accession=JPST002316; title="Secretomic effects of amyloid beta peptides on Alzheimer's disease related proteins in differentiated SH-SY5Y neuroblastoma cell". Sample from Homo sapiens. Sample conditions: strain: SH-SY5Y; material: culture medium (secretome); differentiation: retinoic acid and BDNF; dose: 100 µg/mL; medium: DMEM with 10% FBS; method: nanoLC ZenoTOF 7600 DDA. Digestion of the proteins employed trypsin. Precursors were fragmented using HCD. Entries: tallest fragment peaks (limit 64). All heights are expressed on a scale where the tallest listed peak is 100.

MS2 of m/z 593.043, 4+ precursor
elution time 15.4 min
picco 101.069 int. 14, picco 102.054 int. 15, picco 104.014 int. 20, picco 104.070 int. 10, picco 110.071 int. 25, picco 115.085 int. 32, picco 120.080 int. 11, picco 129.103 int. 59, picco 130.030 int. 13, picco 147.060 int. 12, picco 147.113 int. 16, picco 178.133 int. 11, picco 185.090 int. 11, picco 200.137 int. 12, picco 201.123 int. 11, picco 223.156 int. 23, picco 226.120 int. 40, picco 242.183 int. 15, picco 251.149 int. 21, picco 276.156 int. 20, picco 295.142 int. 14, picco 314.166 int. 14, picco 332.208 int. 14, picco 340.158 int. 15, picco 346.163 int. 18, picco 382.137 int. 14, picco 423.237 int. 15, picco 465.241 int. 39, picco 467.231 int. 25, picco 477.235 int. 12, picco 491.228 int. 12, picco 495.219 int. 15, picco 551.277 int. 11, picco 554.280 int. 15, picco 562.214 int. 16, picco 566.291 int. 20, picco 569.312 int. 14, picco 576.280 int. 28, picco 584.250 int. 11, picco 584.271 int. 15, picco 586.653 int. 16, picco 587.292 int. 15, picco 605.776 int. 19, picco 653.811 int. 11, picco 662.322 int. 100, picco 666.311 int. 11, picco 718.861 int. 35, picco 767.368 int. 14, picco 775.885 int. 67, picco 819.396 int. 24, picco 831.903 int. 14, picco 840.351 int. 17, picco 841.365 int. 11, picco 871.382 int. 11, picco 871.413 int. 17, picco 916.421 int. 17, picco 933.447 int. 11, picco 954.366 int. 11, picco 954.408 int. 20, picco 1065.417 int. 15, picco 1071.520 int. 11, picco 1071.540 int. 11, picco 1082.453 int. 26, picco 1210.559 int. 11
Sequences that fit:
1) HLVDEPQNLIKQNC[+71.0371]DQFEK, probability 90%
Elemental formula: C102H161N29O34S
Explained intensity: 60%
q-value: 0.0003
Protein match: Albumin (ALB, P02769)
Residues whose order the peaks leave open: H1-L2, V3-D4, E5-Q7, Q16-F17
Annotation: 102.05 [immonium E] | 110.07 [immonium H] | 120.08 [immonium F] | 129.10 [y1-H2O] | 147.11 [y1] | 223.16 [a2] | 226.12 [int. PQ] | 251.15 [b2] | 276.16 [y2] | 332.21 [b3-H2O] | 465.24 [b4] | 467.23 [b8(2+)] | 551.28 [y4] | 576.28 [b5-H2O] | 605.78 [y9(2+)] | 653.81 [y10-NH3(2+)] | 662.32 [y10(2+)] | 666.31 [y5] | 718.86 [y11(2+)] | 767.37 [y12-NH3(2+)] | 775.89 [y12(2+)] | 819.40 [b7] | 840.35 [y6] | 916.42 [b8-NH3] | 933.45 [b8] | 954.41 [y7] | 1065.42 [y8-NH3] | 1082.45 [y8] | 1210.56 [y9]